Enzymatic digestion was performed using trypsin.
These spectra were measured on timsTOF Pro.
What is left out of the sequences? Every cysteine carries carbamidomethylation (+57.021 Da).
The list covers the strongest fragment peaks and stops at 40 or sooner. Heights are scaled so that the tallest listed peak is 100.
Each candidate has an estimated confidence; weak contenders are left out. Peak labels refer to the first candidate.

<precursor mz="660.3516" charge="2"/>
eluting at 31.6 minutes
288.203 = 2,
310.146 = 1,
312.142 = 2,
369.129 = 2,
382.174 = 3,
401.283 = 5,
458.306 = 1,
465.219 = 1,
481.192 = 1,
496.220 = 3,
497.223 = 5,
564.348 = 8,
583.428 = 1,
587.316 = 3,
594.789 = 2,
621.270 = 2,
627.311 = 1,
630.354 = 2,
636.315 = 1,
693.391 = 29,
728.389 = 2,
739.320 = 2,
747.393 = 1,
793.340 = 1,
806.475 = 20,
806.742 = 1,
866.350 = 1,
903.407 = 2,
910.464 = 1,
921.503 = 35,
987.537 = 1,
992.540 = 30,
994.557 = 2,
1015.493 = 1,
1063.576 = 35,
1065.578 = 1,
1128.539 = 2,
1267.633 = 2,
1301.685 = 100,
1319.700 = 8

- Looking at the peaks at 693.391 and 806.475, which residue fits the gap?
  For a gap of 113.084, the match is leucine or isoleucine (L/I), with residue mass 113.084.

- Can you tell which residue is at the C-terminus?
  That is arginine (R).

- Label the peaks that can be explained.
  288.203 (y(2) +LR); 401.283 (y(3) +L); 564.348 (y(4) +Y); 693.391 (y(5) +E); 806.475 (y(6) +L); 921.503 (y(7) +D); 992.540 (y(8) +A); 1063.576 (y(9) +A); 627.311 (b(6)); 587.316 (y(10)-H2O²⁺); 382.174 (b(4)-NH3); 739.320 (b(7)-NH3); 1319.700 (precursor)

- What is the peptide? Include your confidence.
  * QQAADLEYLLR - confident

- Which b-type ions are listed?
  b6.

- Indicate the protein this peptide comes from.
  1,3-beta-glucan synthase (L915_13679, W2GER1), residues 1287 to 1297; number of other genes with the same peptide: 4.

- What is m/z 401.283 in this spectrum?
  m/z 401.283 is assigned as y(3), that is, the last 3 residues (LLR), charge 1+.